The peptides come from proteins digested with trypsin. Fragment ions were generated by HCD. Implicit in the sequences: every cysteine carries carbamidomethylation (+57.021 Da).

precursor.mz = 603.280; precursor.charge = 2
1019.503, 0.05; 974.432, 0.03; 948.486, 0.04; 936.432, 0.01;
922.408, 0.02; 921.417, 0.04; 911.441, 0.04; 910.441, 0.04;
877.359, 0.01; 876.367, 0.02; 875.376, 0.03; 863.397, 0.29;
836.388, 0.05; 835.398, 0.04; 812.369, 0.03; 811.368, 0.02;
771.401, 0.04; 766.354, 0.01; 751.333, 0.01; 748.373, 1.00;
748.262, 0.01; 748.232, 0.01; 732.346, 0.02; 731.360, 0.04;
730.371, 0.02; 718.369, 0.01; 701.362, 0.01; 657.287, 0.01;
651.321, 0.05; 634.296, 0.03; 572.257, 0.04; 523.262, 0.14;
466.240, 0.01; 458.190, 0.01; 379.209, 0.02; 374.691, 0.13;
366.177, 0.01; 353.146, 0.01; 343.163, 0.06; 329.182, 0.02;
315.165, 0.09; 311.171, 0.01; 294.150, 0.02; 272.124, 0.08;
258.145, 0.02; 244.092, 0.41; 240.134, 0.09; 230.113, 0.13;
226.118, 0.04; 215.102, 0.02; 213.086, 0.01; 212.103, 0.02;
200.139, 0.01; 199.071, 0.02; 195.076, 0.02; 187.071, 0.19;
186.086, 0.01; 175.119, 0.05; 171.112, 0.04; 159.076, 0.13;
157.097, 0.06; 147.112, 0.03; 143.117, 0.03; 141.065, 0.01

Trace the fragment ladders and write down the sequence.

The precursor appears at m/z 603.280 with charge 2+; its neutral mass is 1204.545 Da.

Stepping through the y ions from the C-terminus, beginning from water plus a proton (19.018):
y1 175.119: +156.101 = R
y3 379.209: +204.090 = tentatively F + G, order unknown
y4 466.240: +87.031 = S
y5 523.262: +57.022 = G
y6 651.321: +128.059 = Q
y7 748.373: +97.052 = P
y8 863.397: +115.024 = D
Step from the final y ion to the whole peptide (MH+): 342.16 = a stretch that the mass alone does not identify

The b ladder begins at 1.007 (a proton) and is read from the N-terminus:
b ion 187.071: +186.064 = tentatively W, or A + D, or E + G, order unknown
b ion 244.092: +57.021 = G
b ion 343.163: +99.071 = V
b ion 458.190: +115.027 = D

Reading, N- to C-terminus: <gap 186.064>GVDPQGS<gap 204.090>R (unresolved stretches are given as masses).

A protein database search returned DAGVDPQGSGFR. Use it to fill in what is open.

DA weighs 186.064, for the gap of 186.064.
GF weighs 204.090, for the gap of 204.090.
The peptide's calculated mass is 1204.547 Da.

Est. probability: 99%
Matched peaks: 748.373 (y(7)); 244.092 (b(3)); 863.397 (y(8)); 187.071 (b(2)); 523.262 (y(5)); 159.076 (a(2)); 374.691 (y(7)(2+)); 315.165 (a(4)); 272.124 (int GVD); 343.163 (b(4)); 157.097 (int GV); 651.321 (y(6)); 175.119 (y(1)); 226.118 (int PQ); 634.296 (y(6)-NH3); 379.209 (y(3)); 215.102 (int VD); 458.190 (b(5)); 466.240 (y(4)); 366.177 (y(7)-NH3(2+)); 213.086 (int DP); 186.086 (int QG)